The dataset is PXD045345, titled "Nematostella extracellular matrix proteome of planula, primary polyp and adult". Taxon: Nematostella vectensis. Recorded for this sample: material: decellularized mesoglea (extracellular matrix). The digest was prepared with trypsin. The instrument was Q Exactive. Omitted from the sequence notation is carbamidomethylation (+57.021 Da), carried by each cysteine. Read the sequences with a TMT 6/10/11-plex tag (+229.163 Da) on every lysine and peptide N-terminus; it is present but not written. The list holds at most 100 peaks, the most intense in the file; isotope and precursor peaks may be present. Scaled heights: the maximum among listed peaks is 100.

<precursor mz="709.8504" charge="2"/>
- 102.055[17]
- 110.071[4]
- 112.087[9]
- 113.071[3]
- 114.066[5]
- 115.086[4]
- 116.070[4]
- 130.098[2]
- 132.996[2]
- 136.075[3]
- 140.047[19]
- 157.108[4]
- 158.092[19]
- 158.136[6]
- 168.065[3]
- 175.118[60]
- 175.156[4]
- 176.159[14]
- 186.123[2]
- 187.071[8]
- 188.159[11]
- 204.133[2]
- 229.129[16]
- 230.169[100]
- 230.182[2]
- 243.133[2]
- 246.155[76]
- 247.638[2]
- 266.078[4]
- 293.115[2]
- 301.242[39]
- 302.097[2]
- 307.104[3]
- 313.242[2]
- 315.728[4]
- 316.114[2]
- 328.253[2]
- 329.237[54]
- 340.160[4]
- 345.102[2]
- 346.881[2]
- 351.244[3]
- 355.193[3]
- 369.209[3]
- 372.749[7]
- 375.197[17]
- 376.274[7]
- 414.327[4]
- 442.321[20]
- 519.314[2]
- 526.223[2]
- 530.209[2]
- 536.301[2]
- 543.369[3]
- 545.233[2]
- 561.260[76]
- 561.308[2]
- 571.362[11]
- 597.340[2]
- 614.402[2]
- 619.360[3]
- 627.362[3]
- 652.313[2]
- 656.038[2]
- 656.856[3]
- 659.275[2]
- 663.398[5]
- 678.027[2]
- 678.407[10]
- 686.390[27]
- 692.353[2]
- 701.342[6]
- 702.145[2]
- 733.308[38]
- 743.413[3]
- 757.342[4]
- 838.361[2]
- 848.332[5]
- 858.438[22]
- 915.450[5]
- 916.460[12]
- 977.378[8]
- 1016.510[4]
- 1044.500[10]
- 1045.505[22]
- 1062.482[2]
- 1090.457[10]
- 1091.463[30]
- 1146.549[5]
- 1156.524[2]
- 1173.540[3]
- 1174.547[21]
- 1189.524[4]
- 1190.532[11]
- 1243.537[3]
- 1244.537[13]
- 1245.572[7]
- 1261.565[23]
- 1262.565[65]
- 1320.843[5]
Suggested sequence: VIEDGDGEEAR [confident, 99%]
PTMs: only the fixed ones | Chemical formula: C55[13C]4H96N15[15N]O24 | Calculated monoisotopic mass: 1417.6888 Da | Share of listed intensity explained: 62% | Cleavages seen: 10 of 10 | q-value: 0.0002 | Observed mass: 1417.686 Da | Order not shown by the fragments: none
Assignments:
102.055 imm(E)
112.087 imm(R-17)
157.108 y1-18
158.092 y1-17
175.118 y1
187.071 int. GE
229.129 y2-17
230.169 cleaved tag
243.133 int. IE
246.155 y2
301.242 a1
302.097 int. EDG
316.114 int. GEE
329.237 b1
345.102 int. DGDG
375.197 y3
414.327 a2
442.321 b2
543.369 a3
561.260 y5
571.362 b3
686.390 b4
701.342 precursor-17^2+
733.308 y7
743.413 b5
848.332 y8
858.438 b6
915.450 b7
977.378 y9
1016.510 a8
1044.500 b8
1090.457 y10
1173.540 b9